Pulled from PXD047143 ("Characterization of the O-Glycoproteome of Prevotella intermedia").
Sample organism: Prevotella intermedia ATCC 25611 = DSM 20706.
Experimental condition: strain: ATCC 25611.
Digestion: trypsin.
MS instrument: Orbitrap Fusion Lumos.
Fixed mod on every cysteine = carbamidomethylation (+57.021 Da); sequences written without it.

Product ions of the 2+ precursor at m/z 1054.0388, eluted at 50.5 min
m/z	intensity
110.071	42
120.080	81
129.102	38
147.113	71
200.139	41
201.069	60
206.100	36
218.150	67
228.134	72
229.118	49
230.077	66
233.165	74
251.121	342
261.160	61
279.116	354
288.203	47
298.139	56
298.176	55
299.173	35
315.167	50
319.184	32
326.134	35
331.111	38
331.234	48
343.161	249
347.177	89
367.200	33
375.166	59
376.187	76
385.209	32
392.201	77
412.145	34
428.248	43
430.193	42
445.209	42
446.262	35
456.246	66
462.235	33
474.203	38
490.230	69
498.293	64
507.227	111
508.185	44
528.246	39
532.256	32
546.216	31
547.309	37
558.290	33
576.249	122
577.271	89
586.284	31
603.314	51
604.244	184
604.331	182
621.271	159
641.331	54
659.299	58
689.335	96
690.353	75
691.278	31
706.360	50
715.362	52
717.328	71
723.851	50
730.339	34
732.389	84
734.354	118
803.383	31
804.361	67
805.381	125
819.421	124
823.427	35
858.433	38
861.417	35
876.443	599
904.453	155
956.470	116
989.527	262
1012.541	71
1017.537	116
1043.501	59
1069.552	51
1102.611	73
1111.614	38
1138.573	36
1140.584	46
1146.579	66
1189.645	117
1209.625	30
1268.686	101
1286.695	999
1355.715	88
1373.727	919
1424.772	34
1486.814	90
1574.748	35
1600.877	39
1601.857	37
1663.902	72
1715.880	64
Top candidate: MFLDNISPSLIGSQGTDIAK
ID confidence: very high, 99%
Modified residues: none
Intensity explained: 70%
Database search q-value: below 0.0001
Order not shown by the fragments: M1-F2
Explained peaks: {"y13": 1286.695, "y14": 1373.727, "y9": 876.443, "b2": 279.116, "a2": 251.121, "y10": 989.527, "internal-LDN": 343.161, "b5-NH3": 604.244, "y6": 604.331, "b5": 621.271, "y8": 819.421, "b6": 734.354, "y12": 1189.645, "b4": 507.227, "y13-H2O": 1268.686, "y15": 1486.814, "y14-H2O": 1355.715, "y7": 732.389, "immonium F": 120.080, "b3": 392.201, "internal-FLD": 376.187, "internal-FL-CO": 233.165, "y11": 1102.611, "internal-NI": 228.134, "b6-NH3": 717.328, "y1": 147.113, "internal-FLDN": 490.230, "b7-NH3": 804.361, "y2": 218.150, "internal-DN": 230.077, "internal-LDNI": 456.246, "y17": 1715.880, "internal-FL": 261.160, "internal-ISP": 298.176, "y7-NH3": 715.362, "internal-NIS": 315.167, "a6": 706.360, "internal-LD": 229.118, "y3": 331.234, "y4-H2O": 428.248, "internal-DNIS": 430.193, "y2-H2O": 200.139, "y1-H2O": 129.102, "y5": 547.309, "y4": 446.262, "internal-ISPS": 385.209, "b7-H2O": 803.383}